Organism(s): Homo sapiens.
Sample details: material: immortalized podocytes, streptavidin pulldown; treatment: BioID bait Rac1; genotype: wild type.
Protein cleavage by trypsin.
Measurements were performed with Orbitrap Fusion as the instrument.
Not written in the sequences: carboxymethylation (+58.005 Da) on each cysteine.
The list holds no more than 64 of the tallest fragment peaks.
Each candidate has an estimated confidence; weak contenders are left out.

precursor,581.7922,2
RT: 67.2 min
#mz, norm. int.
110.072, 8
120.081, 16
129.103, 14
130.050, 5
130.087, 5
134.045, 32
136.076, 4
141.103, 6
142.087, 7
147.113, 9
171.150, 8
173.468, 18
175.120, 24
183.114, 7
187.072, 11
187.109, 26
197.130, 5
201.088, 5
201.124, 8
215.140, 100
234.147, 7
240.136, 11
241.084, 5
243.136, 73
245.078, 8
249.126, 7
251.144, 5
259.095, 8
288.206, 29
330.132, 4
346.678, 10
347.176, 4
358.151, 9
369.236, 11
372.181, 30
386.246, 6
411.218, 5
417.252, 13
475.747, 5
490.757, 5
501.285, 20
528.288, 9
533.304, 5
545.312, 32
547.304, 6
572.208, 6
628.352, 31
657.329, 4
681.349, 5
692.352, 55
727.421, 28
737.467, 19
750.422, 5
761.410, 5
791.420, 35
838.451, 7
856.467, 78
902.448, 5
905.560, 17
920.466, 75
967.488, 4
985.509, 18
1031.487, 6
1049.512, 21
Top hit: LEEVM[Oxidation]QELR [99%]
Chemical formula: C48H83N13O18S | Monoisotopic mass: 1161.5700 Da | Precursor mass error: -0.1 ppm | Explained intensity: 64% | Cleavages seen: 8 of 8 | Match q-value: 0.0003 | Protein's organism: Homo sapiens | Neutral mass: 1161.570 Da | Stretches of unproven order: none
Peak assignments: 175.120 y1, 215.140 a2, 241.084 internal EE-H2O, 243.136 b2, 259.095 internal EE, 288.206 y2, 346.678 y5²⁺, 372.181 b3, 417.252 y3, 528.288 y4-NH3, 545.312 y4, 628.352 y5-CH4SO, 692.352 y5, 727.421 y6-CH4SO, 791.420 y6, 856.467 y7-CH4SO, 902.448 y7-H2O, 920.466 y7, 985.509 y8-CH4SO, 1031.487 y8-H2O, 1049.512 y8